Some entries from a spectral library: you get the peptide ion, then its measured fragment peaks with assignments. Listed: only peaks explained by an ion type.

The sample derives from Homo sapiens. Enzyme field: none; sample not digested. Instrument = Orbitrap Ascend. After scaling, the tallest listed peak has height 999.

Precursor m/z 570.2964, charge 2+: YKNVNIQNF
m/z 120.081 intensiteit 999 (immonium F)
m/z 136.076 intensiteit 976 (immonium Y)
m/z 166.087 intensiteit 449 (y1)
m/z 242.150 intensiteit 148 (int. IQ)
m/z 263.103 intensiteit 197 (y2-NH3)
m/z 280.129 intensiteit 252 (y2)
m/z 390.179 intensiteit 177 (y3-H2O)
m/z 406.209 intensiteit 181 (b3)
m/z 505.280 intensiteit 145 (b4)
m/z 561.291 intensiteit 153 (p-H2O²⁺)
m/z 619.315 intensiteit 315 (b5)
m/z 732.407 intensiteit 343 (b6)
m/z 842.449 intensiteit 175 (b7-H2O)
m/z 843.434 intensiteit 251 (b7-NH3)
m/z 860.462 intensiteit 280 (b7)
m/z 959.488 intensiteit 224 (y8-NH3)
m/z 974.504 intensiteit 921 (b8)
Chance of being right: 0.99

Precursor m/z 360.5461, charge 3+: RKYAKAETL
m/z 132.102 intensiteit 457 (y1)
m/z 136.076 intensiteit 699 (immonium Y)
m/z 285.204 intensiteit 184 (b2)
m/z 420.273 intensiteit 422 (a3)
m/z 491.310 intensiteit 493 (a4)
m/z 519.304 intensiteit 377 (b4)
m/z 647.403 intensiteit 904 (b5)
m/z 700.426 intensiteit 804 (b6-H2O)
m/z 718.441 intensiteit 390 (b6)
m/z 819.487 intensiteit 429 (a7)
m/z 829.473 intensiteit 246 (b7-H2O)
m/z 847.480 intensiteit 566 (b7)
m/z 920.533 intensiteit 801 (a8)
m/z 930.517 intensiteit 999 (b8-H2O)
m/z 948.527 intensiteit 780 (b8)
Chance of being right: 0.99